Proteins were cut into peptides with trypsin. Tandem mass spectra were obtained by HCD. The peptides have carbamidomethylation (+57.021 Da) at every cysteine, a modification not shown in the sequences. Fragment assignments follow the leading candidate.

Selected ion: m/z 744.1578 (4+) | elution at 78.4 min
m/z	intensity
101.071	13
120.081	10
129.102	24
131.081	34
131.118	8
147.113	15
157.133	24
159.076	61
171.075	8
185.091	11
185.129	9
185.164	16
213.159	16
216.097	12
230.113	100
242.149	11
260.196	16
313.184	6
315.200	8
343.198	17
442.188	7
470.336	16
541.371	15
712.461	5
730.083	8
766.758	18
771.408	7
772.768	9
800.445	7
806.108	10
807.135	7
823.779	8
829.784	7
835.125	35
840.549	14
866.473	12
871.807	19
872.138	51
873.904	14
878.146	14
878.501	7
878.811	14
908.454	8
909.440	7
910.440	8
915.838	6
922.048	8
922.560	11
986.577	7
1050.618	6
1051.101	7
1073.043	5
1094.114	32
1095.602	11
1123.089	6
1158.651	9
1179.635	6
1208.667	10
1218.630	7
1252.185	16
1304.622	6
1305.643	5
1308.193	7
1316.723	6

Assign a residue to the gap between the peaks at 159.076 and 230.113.
Subtraction gives 71.037, which matches the residue mass of alanine (A) (71.037).

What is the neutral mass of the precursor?
The calculation (m/z − 1.00728) × 4 returns 2972.602 Da.

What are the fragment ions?
230.113 = b3; 159.076 = b2; 835.125 = y21+++; 131.081 = a2; 1094.114 = y18++; 129.102 = y1-H2O; 157.133 = internal-AL-CO; 343.198 = b4; 260.196 = y2; 1252.185 = y21++; 470.336 = y4; 147.113 = y1; 541.371 = y9++; 840.549 = y7; 101.071 = immonium Q; 216.097 = internal-QS; 242.149 = internal-LQ; 806.108 = y20+++; 120.081 = immonium F; 1208.667 = y20++; 185.129 = internal-AL; 315.200 = a4; 922.048 = y15++; 986.577 = y16++; 313.184 = internal-ALQ; 712.461 = y6

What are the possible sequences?
SAALQSTQSQEEFKLEDLKKLEPILK [99%]